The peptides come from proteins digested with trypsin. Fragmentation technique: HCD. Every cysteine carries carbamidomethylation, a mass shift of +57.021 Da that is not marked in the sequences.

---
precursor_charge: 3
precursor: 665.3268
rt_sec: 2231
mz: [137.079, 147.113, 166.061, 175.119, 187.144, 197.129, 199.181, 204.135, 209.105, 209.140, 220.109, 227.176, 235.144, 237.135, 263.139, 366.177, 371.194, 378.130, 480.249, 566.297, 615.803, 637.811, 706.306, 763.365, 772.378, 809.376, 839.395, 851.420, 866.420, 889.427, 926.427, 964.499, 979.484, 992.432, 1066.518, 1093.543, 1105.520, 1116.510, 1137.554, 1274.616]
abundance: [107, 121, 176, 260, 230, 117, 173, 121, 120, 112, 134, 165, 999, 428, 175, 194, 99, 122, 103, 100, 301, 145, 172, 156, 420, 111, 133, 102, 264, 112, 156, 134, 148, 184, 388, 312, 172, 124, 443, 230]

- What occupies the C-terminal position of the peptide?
  Arginine, R.

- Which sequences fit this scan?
  YVSTPTAHASGLNELYDR (prob. 99%)

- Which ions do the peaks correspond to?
  y(1) 175.119
internal AH 209.105
a(2) 235.144
b(2) 263.139
internal TPTA 371.194
y(4) 566.297
y(11)^2 637.811
y(14)^2 772.378
y(6) 809.376
y(16)^2 866.420
y(8) 979.484
y(9) 1066.518
y(10) 1137.554
y(11) 1274.616

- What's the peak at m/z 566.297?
  Ion: y(4). m/z: 566.297. Corresponds to the last 4 residues (LYDR), charge 1+.

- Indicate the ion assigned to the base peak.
  The ion observed at m/z 235.144 is a(2). It represents the first 2 residues (YV), charge 1+, minus CO.

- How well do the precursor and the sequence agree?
  The error is +2.2 ppm, given a calculated m/z of 665.3253.